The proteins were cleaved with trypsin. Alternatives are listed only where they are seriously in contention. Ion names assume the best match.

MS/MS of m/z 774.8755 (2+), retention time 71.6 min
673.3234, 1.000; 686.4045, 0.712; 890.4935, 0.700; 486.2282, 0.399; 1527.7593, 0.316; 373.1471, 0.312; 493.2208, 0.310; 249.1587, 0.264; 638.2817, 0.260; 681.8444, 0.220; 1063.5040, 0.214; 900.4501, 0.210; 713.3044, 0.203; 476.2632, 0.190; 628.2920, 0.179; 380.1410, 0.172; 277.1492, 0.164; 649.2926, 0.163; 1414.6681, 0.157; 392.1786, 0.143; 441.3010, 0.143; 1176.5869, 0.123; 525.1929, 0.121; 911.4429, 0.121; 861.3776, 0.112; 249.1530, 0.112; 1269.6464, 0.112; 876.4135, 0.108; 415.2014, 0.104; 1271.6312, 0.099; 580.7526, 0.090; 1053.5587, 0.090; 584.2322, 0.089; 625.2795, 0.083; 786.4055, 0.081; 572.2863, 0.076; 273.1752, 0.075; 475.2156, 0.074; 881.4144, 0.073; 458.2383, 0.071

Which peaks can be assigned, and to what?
[(673.32, "y5"), (786.41, "y6 +L"), (900.45, "y7 +N"), (1063.50, "y8 +Y"), (1176.59, "y9 +L"), (681.84, "y10++ +W"), (373.15, "b3 +ADW"), (486.23, "b4 +L"), (649.29, "b5 +Y"), (876.41, "b7 +NL"), (458.24, "a4")]

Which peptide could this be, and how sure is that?
ADWLYNLPQWDK
Confidence: 99%
Alternative assignments: nothing close
Probable co-eluting peptide: LYDTYGFPLDLTK, 2+, precursor 773.39. Ions: b2 277.15, b3 392.18, y4 476.26, b4 493.22, y6 686.40, b6 713.30, y8 890.49